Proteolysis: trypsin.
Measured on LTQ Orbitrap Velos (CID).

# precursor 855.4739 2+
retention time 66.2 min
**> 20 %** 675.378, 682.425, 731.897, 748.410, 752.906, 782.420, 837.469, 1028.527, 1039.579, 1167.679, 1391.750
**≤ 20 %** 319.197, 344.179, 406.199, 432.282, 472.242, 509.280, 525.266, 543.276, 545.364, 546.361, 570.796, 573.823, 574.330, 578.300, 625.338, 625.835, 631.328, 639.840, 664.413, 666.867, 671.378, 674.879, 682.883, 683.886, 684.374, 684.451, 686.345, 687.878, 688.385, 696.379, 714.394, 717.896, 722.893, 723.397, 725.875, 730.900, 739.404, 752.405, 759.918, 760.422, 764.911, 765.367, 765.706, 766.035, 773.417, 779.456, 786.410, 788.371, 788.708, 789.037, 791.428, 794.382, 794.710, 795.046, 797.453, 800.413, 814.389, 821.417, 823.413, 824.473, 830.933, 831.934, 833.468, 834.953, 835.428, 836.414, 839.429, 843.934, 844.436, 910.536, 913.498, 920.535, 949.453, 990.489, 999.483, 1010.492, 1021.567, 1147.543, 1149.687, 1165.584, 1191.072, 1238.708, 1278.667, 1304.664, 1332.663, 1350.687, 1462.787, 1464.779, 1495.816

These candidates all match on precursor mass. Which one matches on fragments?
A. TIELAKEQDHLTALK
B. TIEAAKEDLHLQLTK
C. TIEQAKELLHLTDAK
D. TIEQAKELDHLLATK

Option D. Matched b and y ions per candidate: 15 for A, 7 for B, 16 for C and 27 for D.

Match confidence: 0.99
Fragment ions: 682.425 = y6, 1028.527 = b9, 1039.579 = y9, 748.410 = y13^2, 782.420 = b14^2, 1391.750 = b12, 1167.679 = y10, 731.897 = b13^2, 675.378 = y12-NH3^2, 797.453 = y7, 910.536 = y8, 773.417 = b14-H2O^2, 1278.667 = b11, 739.404 = y13-H2O^2, 543.276 = b5, 800.413 = b7, 1238.708 = y11, 683.886 = y12^2, 432.282 = y4, 1462.787 = b13, 913.498 = b8, 674.879 = y12-H2O^2, 664.413 = y6-H2O, 319.197 = y3, 1165.584 = b10, 696.379 = b12^2, 545.364 = y5, 525.266 = b5-H2O, 639.840 = b11^2, 1021.567 = y9-H2O, 723.397 = b13-H2O^2 isotope, 671.378 = b6, 472.242 = b4, 722.893 = b13-H2O^2, 1495.816 = y13, 631.328 = b11-NH3^2, 344.179 = b3